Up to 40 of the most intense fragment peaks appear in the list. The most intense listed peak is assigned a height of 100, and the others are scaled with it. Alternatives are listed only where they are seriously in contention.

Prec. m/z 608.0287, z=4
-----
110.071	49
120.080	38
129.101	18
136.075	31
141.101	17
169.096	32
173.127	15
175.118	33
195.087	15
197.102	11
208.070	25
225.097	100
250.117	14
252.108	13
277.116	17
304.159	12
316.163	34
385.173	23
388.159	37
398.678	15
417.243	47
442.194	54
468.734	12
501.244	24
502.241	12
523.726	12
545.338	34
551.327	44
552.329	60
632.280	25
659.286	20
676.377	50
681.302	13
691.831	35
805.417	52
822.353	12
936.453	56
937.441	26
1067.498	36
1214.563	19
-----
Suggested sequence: SHYLMHNYPAFMM[Oxidation]EMKHVF
How sure: toss-up, 40%
Competing matches: SHYLMHNYPAFM[Oxidation]MEMKHVF (long shot, 30%); SHYLMHNYPAFMMEM[Oxidation]KHVF (long shot, 20%)
Same sequence; the site is what is uncertain.
Protein match: Retrotransposon-derived protein PEG10 (PEG10, Q86TG7)
Protein positions: 140-158
Species: Homo sapiens
Fragment ions (first sequence): 110.071 is immonium H, 120.080 is immonium F, 136.075 is immonium Y, 197.102 is a2, 225.097 is b2, 316.163 is internal PAF, 385.173 is b6++, 388.159 is b3, 442.194 is b7++, 501.244 is b4, 523.726 is b8++, 632.280 is b5, 681.302 is b11++, 822.353 is y13-NH3++

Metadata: The analysed material came from Homo sapiens. Fragmentation type: HCD.